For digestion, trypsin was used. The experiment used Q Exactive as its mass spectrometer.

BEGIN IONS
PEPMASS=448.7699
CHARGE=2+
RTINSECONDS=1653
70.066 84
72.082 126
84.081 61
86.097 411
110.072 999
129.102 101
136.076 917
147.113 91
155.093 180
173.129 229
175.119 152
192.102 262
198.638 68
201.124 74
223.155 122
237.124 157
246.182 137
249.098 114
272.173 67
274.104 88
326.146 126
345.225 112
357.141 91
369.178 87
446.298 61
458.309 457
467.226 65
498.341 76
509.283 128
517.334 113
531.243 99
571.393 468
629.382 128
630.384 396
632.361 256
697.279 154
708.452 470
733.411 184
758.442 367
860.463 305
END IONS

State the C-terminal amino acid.
Arginine, written R.

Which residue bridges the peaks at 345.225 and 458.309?
The gap equals 113.084 and corresponds to leucine or isoleucine (L/I), which has a residue mass of 113.084.

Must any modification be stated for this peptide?
No modification to report.

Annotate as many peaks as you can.
175.12 = y1+ +R, 345.23 = y3+ +LG, 458.31 = y4+ +L, 571.39 = y5+ +I, 708.45 = y6+ +H, 326.15 = b3+ +STH, 86.10 = imm L/I, 110.07 = imm H

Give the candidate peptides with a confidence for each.
STHILLGR
Posterior probability: 0.99
Likely co-fragmented peptide: YTDASIVK (2+), giving 147.11 = y1+, 246.18 = y2+, 446.30 = y4+, 517.33 = y5+, 632.36 = y6+, 733.41 = y7+